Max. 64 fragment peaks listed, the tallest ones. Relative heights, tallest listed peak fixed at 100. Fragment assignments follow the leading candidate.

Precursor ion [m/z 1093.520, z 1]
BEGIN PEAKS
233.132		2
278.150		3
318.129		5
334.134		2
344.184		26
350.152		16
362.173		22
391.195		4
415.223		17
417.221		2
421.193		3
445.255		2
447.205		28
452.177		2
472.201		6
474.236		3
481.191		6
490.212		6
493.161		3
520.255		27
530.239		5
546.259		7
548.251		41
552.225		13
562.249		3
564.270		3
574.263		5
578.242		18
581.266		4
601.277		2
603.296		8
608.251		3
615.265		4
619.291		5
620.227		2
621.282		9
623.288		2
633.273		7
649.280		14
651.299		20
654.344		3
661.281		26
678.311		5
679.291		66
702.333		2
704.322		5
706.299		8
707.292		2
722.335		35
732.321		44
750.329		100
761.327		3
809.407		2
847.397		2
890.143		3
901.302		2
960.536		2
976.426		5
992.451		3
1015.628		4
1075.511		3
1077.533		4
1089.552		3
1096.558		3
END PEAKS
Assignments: 318.129 (internal WM) | 344.184 (y3) | 350.152 (internal YW) | 362.173 (b3) | 415.223 (y4) | 447.205 (internal PYW) | 481.191 (internal YWM) | 520.255 (a4) | 530.239 (b4-H2O) | 546.259 (y5) | 548.251 (b4) | 552.225 (internal YWMA) | 578.242 (internal PYWM) | 649.280 (internal PYWMA) | 651.299 (a5) | 661.281 (b5-H2O) | 679.291 (b5) | 722.335 (a6) | 732.321 (y6) | 750.329 (b6) | 847.397 (b7) | 976.426 (b8) | 992.451 (y8) | 1075.511 (p-H2O)
Peptide: TPYWMAPEV - 0.99
Explained intensity: 79% | Backbone bonds with an ion: 7 of 8 | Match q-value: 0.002 | Neutral mass: 1092.513 Da | Stretches of unproven order: P2-Y3

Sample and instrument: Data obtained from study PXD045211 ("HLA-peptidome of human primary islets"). The sample analysed here came from Homo sapiens. Sample conditions: material: pancreatic islets; clinical group: non-diabetic donor; treatment: none (untreated); extract: HLA class I-bound peptides (W6/32 immunoprecipitation). Protease: none. Which instrument? timsTOF SCP.